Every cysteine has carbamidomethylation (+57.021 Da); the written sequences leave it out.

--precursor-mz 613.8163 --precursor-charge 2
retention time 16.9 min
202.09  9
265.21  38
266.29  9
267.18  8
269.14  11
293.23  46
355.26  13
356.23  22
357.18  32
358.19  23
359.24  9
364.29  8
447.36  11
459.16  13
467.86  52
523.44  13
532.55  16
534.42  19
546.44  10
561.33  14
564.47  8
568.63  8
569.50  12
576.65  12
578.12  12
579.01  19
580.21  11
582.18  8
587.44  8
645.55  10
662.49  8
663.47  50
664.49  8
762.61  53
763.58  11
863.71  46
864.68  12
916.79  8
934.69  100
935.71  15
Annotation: 534.42 (y4) | 663.47 (y5) | 762.61 (y6) | 863.71 (y7) | 934.69 (y8) | 467.86 (y8++) | 532.55 (y9++) | 293.23 (b2) | 364.29 (b3) | 564.47 (b5) | 447.36 (b4-H2O) | 546.44 (b5-H2O) | 265.21 (a2) | 664.49 (y5 M+1) | 763.58 (y6 M+1) | 864.68 (y7 M+1) | 935.71 (y8 M+1)
Peptide: YEATVEENK[Label:13C(6)15N(2)]K[Label:13C(6)15N(2)]
Confidence in the match: 0.99
Alternatives: n/a
PTMs: a heavy SILAC label on K9 and a heavy SILAC label on K10
Intensity explained: 63%
Bond coverage: 6 of 9
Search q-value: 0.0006
Protein: c-Myc-binding protein (Mycbp, Q9EQS3)
Protein's organism: Mus musculus

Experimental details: Organism: Mus musculus. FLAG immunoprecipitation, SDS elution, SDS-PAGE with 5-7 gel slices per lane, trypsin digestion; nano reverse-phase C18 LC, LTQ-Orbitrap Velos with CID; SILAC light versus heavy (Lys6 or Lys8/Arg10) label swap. Experimental condition: material: embryonic stem cells; silac mix: empty vector IP (light) vs Tet1 FLAG IP (heavy). Protein cleavage by trypsin. Run on LTQ Orbitrap Velos, fragmented with CID. Expect fragment mass errors of up to 0.5 m/z.